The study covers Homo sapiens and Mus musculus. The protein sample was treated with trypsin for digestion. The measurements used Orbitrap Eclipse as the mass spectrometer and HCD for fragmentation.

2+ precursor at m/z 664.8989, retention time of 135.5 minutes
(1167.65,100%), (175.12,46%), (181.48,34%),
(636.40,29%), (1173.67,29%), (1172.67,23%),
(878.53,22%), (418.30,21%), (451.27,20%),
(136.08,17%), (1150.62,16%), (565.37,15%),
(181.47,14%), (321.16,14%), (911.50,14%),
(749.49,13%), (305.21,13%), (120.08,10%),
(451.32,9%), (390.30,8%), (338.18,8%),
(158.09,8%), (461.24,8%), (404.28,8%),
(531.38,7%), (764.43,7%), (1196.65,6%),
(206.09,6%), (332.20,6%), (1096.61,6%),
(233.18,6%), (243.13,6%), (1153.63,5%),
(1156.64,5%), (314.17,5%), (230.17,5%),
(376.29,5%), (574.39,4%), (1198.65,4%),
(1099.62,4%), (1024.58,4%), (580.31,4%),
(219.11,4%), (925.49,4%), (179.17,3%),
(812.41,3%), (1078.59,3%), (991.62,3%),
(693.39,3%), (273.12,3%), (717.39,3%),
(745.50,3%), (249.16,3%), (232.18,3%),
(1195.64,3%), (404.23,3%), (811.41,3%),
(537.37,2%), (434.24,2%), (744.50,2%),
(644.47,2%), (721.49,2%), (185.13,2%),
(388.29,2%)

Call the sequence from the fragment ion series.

Neutral mass 1327.783 Da (precursor m/z 664.8989, 2+).

Reading from the C-terminal end, the y series starts at water plus a proton (19.018):
y1 175.12: +156.10 = R
y2 338.18: +163.06 = Y
y3 451.27: +113.09 = L/I
y4 580.31: +129.04 = E
y5 693.39: +113.08 = L/I
y6 764.43: +71.04 = A
y7 911.50: +147.07 = F
From: last y ion; to: whole peptide (MH+); difference: 417.29 = L/I with the terminal +304.21

Series: b; read from: N-terminus; start: a proton (1.007):
b1 418.30: +417.29 = L/I with the terminal +304.21
b2 565.37: +147.07 = F
b3 636.40: +71.03 = A
b4 749.49: +113.09 = L/I
b5 878.53: +129.04 = E
b6 991.62: +113.09 = L/I
Going from the last b ion to the whole peptide (MH+ minus water): 319.16 = a gap that may be R + Y (this step gives no order)

Calculated mass 1327.782 Da; matched peptide (+304.21)-LFAIEIYR. Telling L from I takes more than these masses.

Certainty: 99%
Annotation: [(175.12, "y1"), (636.40, "b3"), (878.53, "b5"), (418.30, "b1"), (451.27, "y3"), (136.08, "Y immonium"), (565.37, "b2"), (321.16, "y2-NH3"), (911.50, "y7"), (749.49, "b4"), (305.21, "intact tag"), (120.08, "F immonium"), (390.30, "a1"), (338.18, "y2"), (158.09, "y1-NH3"), (461.24, "FAIE internal"), (764.43, "y6"), (332.20, "FAI internal"), (243.13, "IE internal"), (314.17, "AIE internal"), (580.31, "y4"), (219.11, "FA internal"), (991.62, "b6"), (693.39, "y5"), (537.37, "a2"), (434.24, "y3-NH3"), (721.49, "a4"), (185.13, "AI internal")]